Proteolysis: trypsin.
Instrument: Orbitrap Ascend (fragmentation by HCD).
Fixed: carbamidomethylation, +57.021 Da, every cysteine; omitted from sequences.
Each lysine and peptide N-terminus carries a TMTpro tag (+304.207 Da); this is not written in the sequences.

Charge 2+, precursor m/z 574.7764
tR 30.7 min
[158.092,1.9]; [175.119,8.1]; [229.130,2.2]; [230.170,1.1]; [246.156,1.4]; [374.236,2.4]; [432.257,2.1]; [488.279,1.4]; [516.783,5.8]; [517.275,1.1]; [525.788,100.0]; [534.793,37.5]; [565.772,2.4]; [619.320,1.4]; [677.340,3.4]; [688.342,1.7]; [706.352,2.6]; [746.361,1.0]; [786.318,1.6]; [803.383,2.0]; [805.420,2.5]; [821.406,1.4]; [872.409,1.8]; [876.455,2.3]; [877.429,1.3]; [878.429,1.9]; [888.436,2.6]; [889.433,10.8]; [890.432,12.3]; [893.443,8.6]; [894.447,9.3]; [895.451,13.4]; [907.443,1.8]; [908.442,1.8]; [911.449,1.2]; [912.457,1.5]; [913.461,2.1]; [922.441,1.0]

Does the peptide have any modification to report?
Yes, phosphorylation on S1.

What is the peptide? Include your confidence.
S[Phospho]NMSVAR (0.99)

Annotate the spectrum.
158.092 -> y1-NH3; 175.119 -> y1; 229.130 -> y2-NH3; 246.156 -> y2; 432.257 -> y4; 488.279 -> b2-H3PO4; 525.788 -> parent-H3PO4^2+; 565.772 -> parent-H2O^2+; 619.320 -> b3-H3PO4; 677.340 -> y6; 706.352 -> b4-H3PO4; 786.318 -> b4-H2O; 805.420 -> b5-H3PO4; 876.455 -> b6-H3PO4

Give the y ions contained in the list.
y1, y2, y4 and y6.